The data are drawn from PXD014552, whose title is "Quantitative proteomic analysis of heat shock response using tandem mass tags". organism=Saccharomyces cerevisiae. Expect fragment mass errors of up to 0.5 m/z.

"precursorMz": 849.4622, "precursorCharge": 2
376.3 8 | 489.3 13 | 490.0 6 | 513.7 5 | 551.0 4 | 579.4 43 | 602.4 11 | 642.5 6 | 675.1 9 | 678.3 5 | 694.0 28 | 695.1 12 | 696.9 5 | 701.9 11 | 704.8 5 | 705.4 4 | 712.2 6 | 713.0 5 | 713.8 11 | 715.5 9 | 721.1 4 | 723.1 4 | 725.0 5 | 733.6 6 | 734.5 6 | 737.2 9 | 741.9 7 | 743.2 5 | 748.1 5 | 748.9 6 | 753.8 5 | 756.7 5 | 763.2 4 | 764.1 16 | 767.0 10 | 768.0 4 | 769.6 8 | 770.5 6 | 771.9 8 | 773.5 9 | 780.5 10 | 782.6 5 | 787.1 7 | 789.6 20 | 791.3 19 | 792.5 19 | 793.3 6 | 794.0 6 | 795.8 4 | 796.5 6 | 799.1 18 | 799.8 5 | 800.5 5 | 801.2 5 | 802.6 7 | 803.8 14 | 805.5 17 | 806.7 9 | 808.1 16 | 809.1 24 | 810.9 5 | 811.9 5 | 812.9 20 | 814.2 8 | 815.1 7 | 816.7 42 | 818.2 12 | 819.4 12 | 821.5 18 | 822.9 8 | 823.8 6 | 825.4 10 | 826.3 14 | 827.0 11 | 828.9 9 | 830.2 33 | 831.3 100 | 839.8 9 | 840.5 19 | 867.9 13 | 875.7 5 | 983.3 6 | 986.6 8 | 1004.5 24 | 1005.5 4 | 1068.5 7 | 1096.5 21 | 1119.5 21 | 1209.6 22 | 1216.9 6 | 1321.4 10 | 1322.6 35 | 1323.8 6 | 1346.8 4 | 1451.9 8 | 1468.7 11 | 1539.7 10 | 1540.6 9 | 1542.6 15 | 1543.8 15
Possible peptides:
1. (+229.16)-FSDDEC(+57.02)ILIK(+229.16) (secure)
Modified residues: a TMT 6/10/11-plex tag on the N-terminus, carbamidomethylation on C6 and a TMT 6/10/11-plex tag on K10
Molecular formula: C70[13C]8H126N14[15N]2O23S
Theoretical neutral mass: 1696.9112 Da
Mass error: -0.8 ppm
Explained intensity: 26%
Cleavages seen: 6 of 9
Source protein: T-complex protein 1 subunit alpha (TCP1, P12612)
Position in protein: 366-375
Measured neutral mass: 1696.910 Da
Order not shown by the fragments: F1-D3, E5-C6
Fragment assignments:
* 376.3 = y1
* 489.3 = y2
* 579.4 = b3
* 602.4 = y3
* 694.0 = b4
* 695.1 = b4 isotope
* 715.5 = y4
* 805.5 = b5-H2O
* 840.5 = precursor-H2O++
* 983.3 = b6
* 986.6 = y6-H2O
* 1004.5 = y6
* 1005.5 = y6 isotope
* 1096.5 = b7
* 1119.5 = y7
* 1209.6 = b8
* 1322.6 = b9